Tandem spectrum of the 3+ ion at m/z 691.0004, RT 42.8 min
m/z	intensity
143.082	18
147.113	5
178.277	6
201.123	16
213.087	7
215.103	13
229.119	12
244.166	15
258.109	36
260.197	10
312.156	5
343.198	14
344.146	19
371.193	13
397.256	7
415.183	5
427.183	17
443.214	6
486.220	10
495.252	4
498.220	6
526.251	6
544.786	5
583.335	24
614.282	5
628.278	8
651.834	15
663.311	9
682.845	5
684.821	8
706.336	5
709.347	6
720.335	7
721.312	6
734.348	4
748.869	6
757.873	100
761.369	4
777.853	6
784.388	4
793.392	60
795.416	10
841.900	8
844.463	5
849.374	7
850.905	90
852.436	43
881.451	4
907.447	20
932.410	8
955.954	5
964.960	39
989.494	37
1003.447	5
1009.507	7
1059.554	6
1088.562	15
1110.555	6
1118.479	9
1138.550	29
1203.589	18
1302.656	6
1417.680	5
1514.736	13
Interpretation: (carb)-VDIDAPDVDVHGPDWHLK (prob. 0.80)
Marked peaks: 147.113 y1 | 260.197 y2 | 397.256 y3 | 583.335 y4 | 795.416 y6 | 852.436 y7 | 989.494 y8 | 495.252 y8²⁺ | 1088.562 y9 | 544.786 y9²⁺ | 1203.589 y10 | 1302.656 y11 | 651.834 y11²⁺ | 1417.680 y12 | 709.347 y12²⁺ | 1514.736 y13 | 757.873 y13²⁺ | 793.392 y14²⁺ | 850.905 y15²⁺ | 907.447 y16²⁺ | 964.960 y17²⁺ | 143.082 b1 | 258.109 b2 | 371.193 b3 | 486.220 b4 | 748.869 y13-H2O²⁺ | 784.388 y14-H2O²⁺ | 841.900 y15-H2O²⁺ | 955.954 y17-H2O²⁺ | 343.198 a3 | 201.123 int. DI-CO | 213.087 int. PD | 215.103 int. DV | 229.119 int. DI | 312.156 int. PDV | 344.146 int. DID | 415.183 int. DIDA | 427.183 int. PDVD | 526.251 int. PDVDV | 663.311 int. PDVDVH

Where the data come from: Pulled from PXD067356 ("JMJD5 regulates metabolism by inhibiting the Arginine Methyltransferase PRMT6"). Species in the dataset: Homo sapiens and Mus musculus. The proteins had been digested by trypsin. Recorded with HCD fragmentation (instrument: Orbitrap Fusion Lumos).